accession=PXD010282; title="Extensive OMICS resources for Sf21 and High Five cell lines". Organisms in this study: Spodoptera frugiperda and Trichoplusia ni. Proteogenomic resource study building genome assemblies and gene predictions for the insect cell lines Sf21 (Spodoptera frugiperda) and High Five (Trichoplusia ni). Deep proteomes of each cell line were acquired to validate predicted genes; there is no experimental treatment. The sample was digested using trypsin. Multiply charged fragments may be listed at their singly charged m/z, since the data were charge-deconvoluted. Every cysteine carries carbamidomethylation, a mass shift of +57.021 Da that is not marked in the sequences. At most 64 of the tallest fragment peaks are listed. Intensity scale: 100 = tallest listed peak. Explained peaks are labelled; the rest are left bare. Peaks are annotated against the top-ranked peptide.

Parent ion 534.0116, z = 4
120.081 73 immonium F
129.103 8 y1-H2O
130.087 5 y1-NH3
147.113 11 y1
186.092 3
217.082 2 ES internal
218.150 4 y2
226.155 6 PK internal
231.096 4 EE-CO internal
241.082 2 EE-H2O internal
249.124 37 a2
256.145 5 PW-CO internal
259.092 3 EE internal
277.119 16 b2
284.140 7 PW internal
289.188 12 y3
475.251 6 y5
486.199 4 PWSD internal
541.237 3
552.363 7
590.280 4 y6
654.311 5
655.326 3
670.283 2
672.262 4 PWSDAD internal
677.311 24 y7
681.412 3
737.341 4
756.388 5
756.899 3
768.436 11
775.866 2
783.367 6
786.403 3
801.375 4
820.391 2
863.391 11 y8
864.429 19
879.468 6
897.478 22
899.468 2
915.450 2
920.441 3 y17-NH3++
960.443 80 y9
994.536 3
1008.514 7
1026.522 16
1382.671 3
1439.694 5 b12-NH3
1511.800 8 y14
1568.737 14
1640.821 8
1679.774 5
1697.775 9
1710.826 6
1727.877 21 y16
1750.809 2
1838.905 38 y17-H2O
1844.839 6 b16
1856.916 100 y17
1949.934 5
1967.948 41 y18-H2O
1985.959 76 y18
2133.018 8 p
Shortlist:
1. FEESEGRLPKPWSDADAAK: firm
Modified residues: none | Source protein: E1 ubiquitin-activating enzyme (LOC113501820, A0A7E5WEQ8) | Order taken from the database: S4-E5, G6-K10, A15-D16